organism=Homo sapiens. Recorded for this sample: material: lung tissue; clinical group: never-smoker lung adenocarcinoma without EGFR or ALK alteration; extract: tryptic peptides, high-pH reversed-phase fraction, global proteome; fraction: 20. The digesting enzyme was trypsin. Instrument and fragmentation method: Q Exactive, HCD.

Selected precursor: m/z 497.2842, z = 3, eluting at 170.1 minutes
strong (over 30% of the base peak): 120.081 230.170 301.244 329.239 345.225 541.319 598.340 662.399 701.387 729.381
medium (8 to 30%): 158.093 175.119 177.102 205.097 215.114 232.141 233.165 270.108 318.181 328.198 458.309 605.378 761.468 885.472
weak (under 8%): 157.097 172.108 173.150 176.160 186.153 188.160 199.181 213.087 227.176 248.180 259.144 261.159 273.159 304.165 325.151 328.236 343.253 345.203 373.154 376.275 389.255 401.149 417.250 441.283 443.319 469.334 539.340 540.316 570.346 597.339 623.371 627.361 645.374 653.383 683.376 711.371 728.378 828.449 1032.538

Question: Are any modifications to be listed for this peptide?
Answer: Yes. Reportable: a TMT 6/10/11-plex tag on the N-terminus.

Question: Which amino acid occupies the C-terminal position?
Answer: Arginine (R)

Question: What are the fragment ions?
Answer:
175.119  y_1+
232.141  y_2+
345.225  y_3+
458.309  y_4+
605.378  y_5+
662.399  y_6+
761.468  y_7+
329.239  b_1+
541.319  b_3+
598.340  b_4+
729.381  b_5+
828.449  b_6+
885.472  b_7+
1032.538  b_8+
158.093  y_1-NH3+
215.114  y_2-NH3+
328.198  y_3-NH3+
441.283  y_4-NH3+
645.374  y_6-NH3+
711.371  b_5-H2O+
301.244  a_1+
570.346  a_4+
701.387  a_5+
157.097  internal VG
177.102  internal GF-CO
199.181  internal II-CO
205.097  internal GF
213.087  internal PD
227.176  internal II
233.165  internal FI-CO
261.159  internal FI
270.108  internal PDG
304.165  internal VGF
318.181  internal GFI
401.149  internal PDGM
417.250  internal VGFI
120.081  Imm-F
230.170  tag ion

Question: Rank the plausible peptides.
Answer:
1) [TMT6plex]-VPDGMVGFIIGR (confidence 99%)

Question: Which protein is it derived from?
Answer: Far upstream element-binding protein 1 (FUBP1, Q96AE4), residues 107 to 118.

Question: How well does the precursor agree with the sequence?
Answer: Expected m/z 497.2848; deviation -1.2 ppm.

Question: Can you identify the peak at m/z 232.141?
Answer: Identity of m/z 232.141: y_2+ - the last 2 residues (GR), charge 1+.